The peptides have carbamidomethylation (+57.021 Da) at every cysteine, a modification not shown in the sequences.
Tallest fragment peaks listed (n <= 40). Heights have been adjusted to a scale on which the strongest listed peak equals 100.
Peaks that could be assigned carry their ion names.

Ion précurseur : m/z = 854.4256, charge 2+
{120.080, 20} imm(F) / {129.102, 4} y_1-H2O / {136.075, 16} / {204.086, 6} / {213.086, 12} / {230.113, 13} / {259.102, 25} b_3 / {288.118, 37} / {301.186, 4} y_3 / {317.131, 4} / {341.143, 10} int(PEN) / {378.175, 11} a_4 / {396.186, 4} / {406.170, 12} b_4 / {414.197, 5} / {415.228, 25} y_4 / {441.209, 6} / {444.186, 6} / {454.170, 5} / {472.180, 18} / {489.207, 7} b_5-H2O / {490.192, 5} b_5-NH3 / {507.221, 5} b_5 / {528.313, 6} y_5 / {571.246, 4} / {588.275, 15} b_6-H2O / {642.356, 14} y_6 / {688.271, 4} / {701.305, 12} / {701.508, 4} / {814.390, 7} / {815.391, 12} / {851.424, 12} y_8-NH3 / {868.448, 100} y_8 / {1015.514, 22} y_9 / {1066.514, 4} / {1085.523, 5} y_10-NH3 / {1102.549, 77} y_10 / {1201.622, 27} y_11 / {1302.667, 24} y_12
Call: SGNFTVSFPENINGPK (prob. 90%)
Mods: none | Calculated monoisotopic mass: 1706.8264 Da | Precursor error: +6.0 ppm | Matched intensity: 71%

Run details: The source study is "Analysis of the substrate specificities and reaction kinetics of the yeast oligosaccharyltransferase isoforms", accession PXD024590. The biological source of the sample is Saccharomyces cerevisiae. Experimental condition: strain: BY4742 derivative; material: purified oligosaccharyltransferase complex; genotype: OST3 complex only (ost6 deletion, OST3 overexpression, OST4-1D4 tag); extract: tryptic peptides, EndoH deglycosylated. Protease used: trypsin. Spectra were recorded on Q Exactive using HCD fragmentation.